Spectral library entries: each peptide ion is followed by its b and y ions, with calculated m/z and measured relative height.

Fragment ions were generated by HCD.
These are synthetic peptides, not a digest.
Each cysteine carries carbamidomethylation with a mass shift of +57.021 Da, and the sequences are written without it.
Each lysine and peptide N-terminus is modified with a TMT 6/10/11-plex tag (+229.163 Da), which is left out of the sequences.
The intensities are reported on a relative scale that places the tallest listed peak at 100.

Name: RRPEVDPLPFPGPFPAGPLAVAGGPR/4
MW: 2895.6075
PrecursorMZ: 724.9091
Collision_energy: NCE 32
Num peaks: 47
329.193 2 y3
386.215 9 y4
398.238 2 b8+++
419.251 11 y9++
430.589 5 b9+++
447.761 3 y10++
457.252 15 y5
479.612 3 b10+++
483.280 3 y11++
491.785 38 b6++
530.970 8 b12+++
531.806 46 y12++
540.312 1 b7++
542.372 1 b2
556.320 19 y6
563.321 2 b13+++
596.854 23 b8++
605.341 1 y13++
612.344 3 b14+++
627.357 20 y7
645.380 5 b9++
653.867 2 y14++
668.374 1 b16+++
687.381 3 b17+++
718.914 93 b10++
730.904 12 y16++
740.441 7 y8
757.426 1 b19+++
767.441 2 b11++
768.468 1 b4
795.951 100 b12++
837.494 33 y9
844.478 3 b13++
894.516 36 y10
909.507 4 y19++
918.012 69 b14++
965.553 25 y11
966.538 9 b15++
982.563 25 b6
1002.057 8 b16++
1030.568 21 b17++
1062.605 61 y12
1135.636 1 b19++
1171.155 2 b20++
1209.674 5 y13
1306.727 2 y14
1363.748 3 y15

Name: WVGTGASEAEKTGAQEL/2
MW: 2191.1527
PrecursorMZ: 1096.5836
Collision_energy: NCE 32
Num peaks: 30
389.203 2 y3
416.250 100 b1
515.318 80 b2
572.339 24 b3
618.309 2 y6
673.387 24 b4
730.409 14 b5
787.933 43 b11++
801.446 22 b6
838.456 39 b12++
866.967 27 b13++
888.478 27 b7
888.962 13 y16++
902.486 60 b14++
966.515 69 b15++
975.567 32 y7
1017.520 37 b8
1031.036 91 b16++
1088.557 30 b9
1104.610 13 y8
1175.647 21 y9
1217.600 18 b10
1304.690 8 y10
1391.722 16 y11
1462.759 5 y12
1519.780 13 y13
1574.858 3 b11
1620.828 5 y14
1677.849 22 y15
1776.918 13 y16

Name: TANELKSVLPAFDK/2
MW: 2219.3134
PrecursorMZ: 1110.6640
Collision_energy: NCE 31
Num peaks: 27
331.218 8 b1
376.276 100 y1
402.255 6 b2
491.303 13 y2
516.298 5 b3
638.371 11 y3
645.341 10 b4
651.395 8 b8++
707.937 15 b9++
731.955 7 y9++
758.425 12 b5
788.497 13 y10++
791.982 6 b11++
806.461 95 y5
865.516 5 b12++
910.040 9 y12++
919.545 28 y6
923.030 23 b13++
945.559 8 y13++
1018.613 8 y7
1105.646 25 y8
1115.682 23 b6
1202.714 15 b7
1301.783 33 b8
1414.867 60 b9
1462.903 9 y9
1845.052 20 b13

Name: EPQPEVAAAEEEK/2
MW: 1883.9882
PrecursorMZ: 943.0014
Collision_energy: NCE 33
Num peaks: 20
359.213 100 b1
376.276 21 y1
456.266 6 b2
505.318 11 y2
584.324 23 b3
634.361 9 y3
651.343 7 y10++
763.404 6 y4
763.899 6 y12++
810.419 5 b5
834.441 8 y5
905.478 9 y6
909.488 4 b6
976.515 11 y7
980.525 3 b7
1051.562 2 b8
1075.583 5 y8
1122.599 1 b9
1251.642 1 b10
1301.679 9 y10

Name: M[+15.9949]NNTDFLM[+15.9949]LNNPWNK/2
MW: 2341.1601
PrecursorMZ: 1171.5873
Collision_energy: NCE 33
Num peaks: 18
376.276 48 y1
377.206 11 b1
490.319 36 y2
491.249 5 b2
605.291 3 b3
676.398 8 y3
706.339 3 b4
773.451 100 y4
821.366 21 b5
887.494 26 y5
968.435 10 b6
1001.537 21 y6
1081.519 13 b7
1114.621 16 y7
1228.554 3 b8
1261.656 5 y8
1521.809 3 y10
1569.724 5 b11

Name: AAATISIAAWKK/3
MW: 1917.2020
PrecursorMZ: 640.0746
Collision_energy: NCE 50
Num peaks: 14
301.207 73 b1
372.244 67 b2
376.276 56 y1
443.282 78 b3
544.329 100 b4
657.413 26 b5
733.534 9 y2
744.445 43 b6
857.529 5 b7
919.613 3 y3
928.567 11 b8
990.650 4 y4
999.604 5 b9
1061.687 4 y5

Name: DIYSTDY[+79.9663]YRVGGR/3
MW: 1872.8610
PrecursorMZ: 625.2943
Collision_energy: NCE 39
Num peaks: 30
175.119 21 y1
232.140 6 y2
272.669 12 y5++
289.162 38 y3
345.197 53 b1
354.201 17 y6++
388.230 41 y4
458.281 62 b2
475.716 100 y7++
533.229 7 y8++
544.331 2 y5
583.753 9 y9++
621.345 45 b3
627.269 17 y10++
707.395 4 y6
708.377 19 b4
708.801 17 y11++
743.826 8 b9++
765.343 22 y12++
793.360 2 b10++
809.424 7 b5
821.871 3 b11++
850.382 9 b12++
924.451 34 b6
950.424 4 y7
1065.451 3 y8
1166.499 2 y9
1167.481 4 b7
1253.531 4 y10
1416.594 1 y11

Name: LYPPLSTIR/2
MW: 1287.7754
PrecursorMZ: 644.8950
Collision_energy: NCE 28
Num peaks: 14
175.119 46 y1
288.203 5 y2
343.254 88 b1
392.240 4 y7++
476.283 3 y4
506.318 100 b2
603.370 3 b3
686.420 9 y6
783.472 79 y7
813.507 10 b5
900.539 5 b6
946.536 41 y8
1001.587 10 b7
1114.671 8 b8

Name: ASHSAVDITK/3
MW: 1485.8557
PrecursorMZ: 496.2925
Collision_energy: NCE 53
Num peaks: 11
263.153 80 b3++
301.207 59 b1
306.669 40 b4++
342.187 5 b5++
376.276 22 y1
388.239 100 b2
477.323 19 y2
525.298 13 b3
590.407 3 y3
612.330 4 b4
705.434 2 y4

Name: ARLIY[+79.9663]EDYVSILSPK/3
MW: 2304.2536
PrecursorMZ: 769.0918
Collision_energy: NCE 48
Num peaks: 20
229.158 16 b2++
237.168 9 y2++
285.700 6 b3++
301.207 5 b1
342.242 16 b4++
376.276 61 y1
457.308 10 b2
463.757 11 b5++
473.328 78 y2
528.278 17 b6++
560.361 30 y3
570.393 3 b3
585.792 100 b7++
667.323 9 b8++
673.445 11 y4
683.477 4 b4
786.529 2 y5
873.561 2 y6
1170.576 19 b7
1333.639 3 b8

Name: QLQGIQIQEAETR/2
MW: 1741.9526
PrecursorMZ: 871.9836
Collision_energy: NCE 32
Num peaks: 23
175.119 28 y1
276.167 70 y2
358.229 100 b1
405.209 5 y3
471.313 50 b2
476.246 38 y4
599.371 45 b3
605.289 8 y5
656.393 31 b4
733.348 17 y6
769.477 43 b5
846.432 15 y7
897.536 53 b6
974.490 30 y8
1010.620 29 b7
1087.574 11 y9
1138.678 16 b8
1144.596 60 y10
1267.721 21 b9
1272.654 44 y11
1338.758 9 b10
1385.738 61 y12
1467.800 22 b11

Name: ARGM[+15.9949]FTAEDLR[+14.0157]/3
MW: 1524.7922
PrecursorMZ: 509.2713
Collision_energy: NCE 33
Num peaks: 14
189.135 8 y1
229.158 2 b2++
302.219 100 y2
417.246 2 y3
455.244 1 b6++
490.763 1 b7++
546.288 3 y4
555.284 3 b8++
612.798 62 b9++
613.303 39 y10++
617.325 7 y5
669.340 2 b10++
718.373 3 y6
865.441 1 y7

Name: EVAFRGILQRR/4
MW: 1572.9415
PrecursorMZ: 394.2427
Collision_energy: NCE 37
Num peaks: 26
166.114 2 y2++
175.119 68 y1
230.143 1 y3++
286.685 4 y4++
331.220 29 y2
343.227 3 y5++
349.217 2 y8+++
359.213 100 b1
371.738 29 y6++
372.896 4 y9+++
405.919 16 y10+++
416.748 16 b5++
445.258 30 b6++
458.281 78 b2
459.279 16 y3
467.284 3 b10+++
501.800 19 b7++
523.323 3 y8++
529.318 60 b3
558.342 7 b8++
558.841 15 y9++
572.363 4 y4
608.375 15 y10++
622.372 4 b9++
676.387 9 b4
742.468 4 y6